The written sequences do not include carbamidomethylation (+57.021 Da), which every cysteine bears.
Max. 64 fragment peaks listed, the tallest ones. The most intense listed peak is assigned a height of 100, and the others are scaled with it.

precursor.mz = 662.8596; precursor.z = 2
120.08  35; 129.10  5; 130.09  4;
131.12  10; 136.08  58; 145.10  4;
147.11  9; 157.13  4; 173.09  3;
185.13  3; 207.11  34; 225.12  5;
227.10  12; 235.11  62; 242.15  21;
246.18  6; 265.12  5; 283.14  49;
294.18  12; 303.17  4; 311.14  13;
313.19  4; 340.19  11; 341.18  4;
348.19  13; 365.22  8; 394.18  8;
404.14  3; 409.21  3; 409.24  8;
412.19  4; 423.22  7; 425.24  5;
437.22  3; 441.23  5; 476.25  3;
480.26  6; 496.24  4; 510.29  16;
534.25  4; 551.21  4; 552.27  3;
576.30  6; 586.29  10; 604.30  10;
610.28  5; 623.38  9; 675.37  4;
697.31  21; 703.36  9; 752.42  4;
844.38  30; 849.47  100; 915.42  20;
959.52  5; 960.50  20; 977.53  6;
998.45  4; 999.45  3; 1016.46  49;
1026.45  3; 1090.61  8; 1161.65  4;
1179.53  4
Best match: YALQPEITYVK
How sure: confident, 99%
Other candidates: nothing close
Modified residues: none | Monoisotopic mass: 1323.7075 Da | Mass error: -2.1 ppm | Matched intensity: 57% | Taxon: Flavobacterium johnsoniae | Measured neutral mass: 1323.705 Da
Peak assignments: 147.11 y1; 246.18 y2; 409.24 y3; 510.29 y4; 623.38 y5; 752.42 y6; 849.47 y7; 425.24 y7^2; 977.53 y8; 1090.61 y9; 1161.65 y10; 235.11 b2; 348.19 b3; 476.25 b4; 129.10 y1-H2O; 130.09 y1-NH3; 959.52 y8-H2O; 960.50 y8-NH3; 480.26 y8-H2O^2; 207.11 a2; 157.13 int. AL-CO; 185.13 int. AL; 227.10 int. PE; 242.15 int. LQ; 265.12 int. TY; 313.19 int. ALQ; 340.19 int. PEI; 441.23 int. PEIT; 604.30 int. PEITY; 703.36 int. PEITYV; 136.08 imm Y

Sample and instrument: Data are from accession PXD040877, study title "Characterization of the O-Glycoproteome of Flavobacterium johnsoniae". The analysed material came from Flavobacterium johnsoniae UW101. The sample: strain: UW101; extract: SDS-PAGE gel bands, trypsin digest. Proteolytic enzyme: trypsin. Instrument for these spectra: Orbitrap Fusion Lumos.